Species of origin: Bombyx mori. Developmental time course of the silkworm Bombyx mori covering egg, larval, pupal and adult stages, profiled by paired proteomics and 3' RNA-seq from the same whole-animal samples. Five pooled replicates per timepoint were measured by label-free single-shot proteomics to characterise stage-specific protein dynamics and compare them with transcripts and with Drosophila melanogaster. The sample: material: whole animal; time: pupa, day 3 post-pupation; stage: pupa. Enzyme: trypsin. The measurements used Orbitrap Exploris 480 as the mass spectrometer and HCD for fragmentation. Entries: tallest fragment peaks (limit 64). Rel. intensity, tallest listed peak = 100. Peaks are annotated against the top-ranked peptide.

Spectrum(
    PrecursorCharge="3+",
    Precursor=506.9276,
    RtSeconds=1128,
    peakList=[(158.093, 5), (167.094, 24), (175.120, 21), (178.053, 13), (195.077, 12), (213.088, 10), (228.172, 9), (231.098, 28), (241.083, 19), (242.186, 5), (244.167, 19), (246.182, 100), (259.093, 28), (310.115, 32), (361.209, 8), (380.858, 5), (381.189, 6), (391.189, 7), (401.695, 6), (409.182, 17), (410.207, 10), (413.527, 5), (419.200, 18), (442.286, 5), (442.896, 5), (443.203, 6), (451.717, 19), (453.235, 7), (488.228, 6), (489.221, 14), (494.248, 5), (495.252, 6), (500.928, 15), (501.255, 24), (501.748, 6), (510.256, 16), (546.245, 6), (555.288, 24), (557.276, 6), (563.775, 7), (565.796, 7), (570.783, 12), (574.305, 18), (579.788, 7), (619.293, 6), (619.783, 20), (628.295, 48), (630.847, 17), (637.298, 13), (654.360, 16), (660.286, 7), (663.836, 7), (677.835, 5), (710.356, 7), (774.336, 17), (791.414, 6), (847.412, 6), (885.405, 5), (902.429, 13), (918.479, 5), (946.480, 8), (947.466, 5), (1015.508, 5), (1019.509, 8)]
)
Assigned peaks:
246.182  y2
361.209  y3
555.288  y4
654.360  y5
791.414  y6
453.235  y7++
1019.509  y8
510.256  y8++
574.305  y9++
630.847  y10++
259.093  b2
579.788  b9++
637.298  b10++
228.172  y2-H2O
501.748  y8-NH3++
565.796  y9-NH3++
241.083  b2-H2O
710.356  b6-H2O
847.412  b7-H2O
946.480  b8-H2O
947.466  b8-NH3
570.783  b9-H2O++
628.295  b10-H2O++
677.835  b11-H2O++
231.098  a2
500.928  parent-H2O+++
501.255  parent-NH3+++
242.186  int. IK
310.115  int. H[Carbamidomethyl]D
409.182  int. VH[Carbamidomethyl]D
494.248  int. KNNH
546.245  int. HVH[Carbamidomethyl]D
Assignment: EEIKNNHVH[Carbamidomethyl]DVK - high
Modified residues: carbamidomethylation on H9; Monoisotopic mass: 1517.7587 Da; Explained intensity: 63%; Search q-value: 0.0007; Protein match: Arylphorin (733005, Q1HPP4); Protein's organism: Bombyx mori; Residues the ladder does not order: V11-K12